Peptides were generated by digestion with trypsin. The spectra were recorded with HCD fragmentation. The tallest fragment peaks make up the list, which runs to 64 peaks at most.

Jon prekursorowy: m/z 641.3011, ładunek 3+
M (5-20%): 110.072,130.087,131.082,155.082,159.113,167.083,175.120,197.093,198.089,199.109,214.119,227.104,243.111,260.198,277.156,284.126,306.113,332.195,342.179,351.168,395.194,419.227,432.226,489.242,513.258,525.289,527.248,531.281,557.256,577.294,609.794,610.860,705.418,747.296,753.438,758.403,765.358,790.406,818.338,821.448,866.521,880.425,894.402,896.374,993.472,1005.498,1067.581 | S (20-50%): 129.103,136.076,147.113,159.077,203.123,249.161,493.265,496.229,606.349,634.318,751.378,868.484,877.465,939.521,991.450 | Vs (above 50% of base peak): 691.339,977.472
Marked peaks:
m/z 147.113: y1 +K
m/z 332.195: y3 +GQ
m/z 419.227: y4 +S
m/z 577.294: y6 +GT
m/z 634.318: y7 +G
m/z 691.339: y8 +G
m/z 790.406: y9 +V
m/z 1005.498: y12 +GAS
m/z 747.296: b7
m/z 818.338: b8 +A
m/z 129.103: y1-18
m/z 130.087: y1-17
m/z 203.123: a2
Sequence: MVGESNEAVGASVGGGTSGQK - very strong
PTMs: none
Calculated monoisotopic mass: 1920.8847 Da
Precursor error: -1.7 ppm
Explained intensity: 25%
Backbone bonds with an ion: 10 of 20
Precursor neutral mass: 1920.881 Da
Further peaks fit a co-eluting peptide: VNQAYVIGTSTK (2+, m/z 640.84): b2 214.119, b3 342.179, y5 493.265, y6 606.349, y7 705.418, y8 868.484, y9 939.521, y10 1067.581